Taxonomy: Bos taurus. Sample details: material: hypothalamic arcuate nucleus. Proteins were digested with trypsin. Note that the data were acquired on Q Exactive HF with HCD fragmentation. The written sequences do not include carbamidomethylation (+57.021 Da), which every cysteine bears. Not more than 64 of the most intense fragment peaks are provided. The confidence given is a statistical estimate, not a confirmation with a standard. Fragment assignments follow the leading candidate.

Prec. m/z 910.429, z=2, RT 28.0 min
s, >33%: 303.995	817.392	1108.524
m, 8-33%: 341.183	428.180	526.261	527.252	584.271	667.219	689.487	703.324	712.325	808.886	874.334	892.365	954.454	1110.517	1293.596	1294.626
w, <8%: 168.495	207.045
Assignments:
mz,ion
703.324,y7
954.454,y10 +PPG
1108.524,y12 +PG
1293.596,y14 +GQ
817.392,y18²⁺
428.180,b5
527.252,b6 +V
584.271,b7 +G
712.325,b8 +Q
808.886,y18-NH3²⁺
341.183,int P(ox)GAV
526.261,int P(ox)GAVGQ
Candidate: GEP(ox)GAVGQPGPPGPSGEEGK, probability 40%; another sequence or form, probability 60%
Observed mass: 1818.843 Da